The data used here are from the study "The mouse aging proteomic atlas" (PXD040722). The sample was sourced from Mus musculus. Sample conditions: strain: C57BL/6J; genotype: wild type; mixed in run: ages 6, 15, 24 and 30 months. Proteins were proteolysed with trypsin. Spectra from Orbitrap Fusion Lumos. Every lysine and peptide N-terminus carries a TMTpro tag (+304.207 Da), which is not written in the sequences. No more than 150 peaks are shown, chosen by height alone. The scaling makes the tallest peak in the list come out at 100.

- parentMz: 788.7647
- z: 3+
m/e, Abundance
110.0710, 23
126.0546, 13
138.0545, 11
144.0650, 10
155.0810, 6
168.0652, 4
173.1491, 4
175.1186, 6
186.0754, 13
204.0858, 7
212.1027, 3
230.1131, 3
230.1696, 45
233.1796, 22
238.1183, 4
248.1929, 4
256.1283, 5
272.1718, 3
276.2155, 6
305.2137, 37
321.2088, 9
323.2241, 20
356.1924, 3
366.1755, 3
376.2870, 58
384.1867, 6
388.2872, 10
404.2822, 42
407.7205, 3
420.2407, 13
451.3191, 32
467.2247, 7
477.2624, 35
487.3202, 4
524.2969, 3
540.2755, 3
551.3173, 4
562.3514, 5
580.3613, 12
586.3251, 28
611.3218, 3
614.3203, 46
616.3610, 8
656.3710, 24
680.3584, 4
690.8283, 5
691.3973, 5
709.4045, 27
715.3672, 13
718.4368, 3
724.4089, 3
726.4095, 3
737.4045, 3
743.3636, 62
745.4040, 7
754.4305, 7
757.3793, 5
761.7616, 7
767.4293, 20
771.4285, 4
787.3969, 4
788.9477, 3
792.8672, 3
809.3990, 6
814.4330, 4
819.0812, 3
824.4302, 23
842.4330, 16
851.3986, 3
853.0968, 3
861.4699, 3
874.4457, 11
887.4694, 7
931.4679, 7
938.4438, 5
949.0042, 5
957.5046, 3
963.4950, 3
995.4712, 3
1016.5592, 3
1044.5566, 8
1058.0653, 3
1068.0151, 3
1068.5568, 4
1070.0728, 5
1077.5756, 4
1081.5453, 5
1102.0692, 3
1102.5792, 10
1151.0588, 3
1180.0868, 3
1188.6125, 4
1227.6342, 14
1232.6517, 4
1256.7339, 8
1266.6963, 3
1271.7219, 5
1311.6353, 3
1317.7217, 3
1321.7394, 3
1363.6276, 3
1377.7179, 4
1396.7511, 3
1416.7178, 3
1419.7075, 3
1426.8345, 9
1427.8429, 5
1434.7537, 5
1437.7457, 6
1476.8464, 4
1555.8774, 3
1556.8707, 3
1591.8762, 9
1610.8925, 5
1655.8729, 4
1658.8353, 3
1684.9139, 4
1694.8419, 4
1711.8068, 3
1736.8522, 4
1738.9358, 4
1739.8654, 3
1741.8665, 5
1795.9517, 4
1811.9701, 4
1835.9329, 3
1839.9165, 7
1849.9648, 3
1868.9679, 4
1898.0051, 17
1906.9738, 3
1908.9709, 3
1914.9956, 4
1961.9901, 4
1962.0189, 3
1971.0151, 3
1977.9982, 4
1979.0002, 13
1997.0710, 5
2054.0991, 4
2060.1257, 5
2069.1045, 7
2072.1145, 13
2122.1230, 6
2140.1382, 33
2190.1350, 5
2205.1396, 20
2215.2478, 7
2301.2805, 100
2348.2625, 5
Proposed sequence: VM[Oxidation]EEEGLKDEEK
Estimated probability: 0.99
Modified residues: oxidation on M2
Calculated mass: 2363.2712 Da
Share of listed intensity explained: 28%
Cleavages seen: 11 of 11
Species: Mus musculus
Residues the ladder does not order: none
Peak assignments: y1 at 451.3191, y2 at 580.3613, y3 at 709.4045, y4 at 824.4302, y5 at 1256.7339, y7 at 1426.8345, y8 at 1555.8774, y9 at 1684.9139, b1 at 404.2822, b2 at 551.3173, b3 at 680.3584, b4 at 809.3990, b5 at 938.4438, b6 at 995.4712, b9 at 1655.8729, y2-H2O at 562.3514, y3-H2O at 691.3973, y10-H2O at 1795.9517, b2-CH4SO at 487.3202, b3-CH4SO at 616.3610, b4-CH4SO at 745.4040, b5-CH4SO at 874.4457, b6-CH4SO at 931.4679, b7-CH4SO at 1044.5566, b8-CH4SO at 1476.8464, b9-CH4SO at 1591.8762, b11-CH4SO at 1849.9648, a1 at 376.2870, precursor-CH4SO³⁺ at 767.4293, internal GLKD at 718.4368, tag ion at 305.2137, y7+i at 1427.8429, y8+i at 1556.8707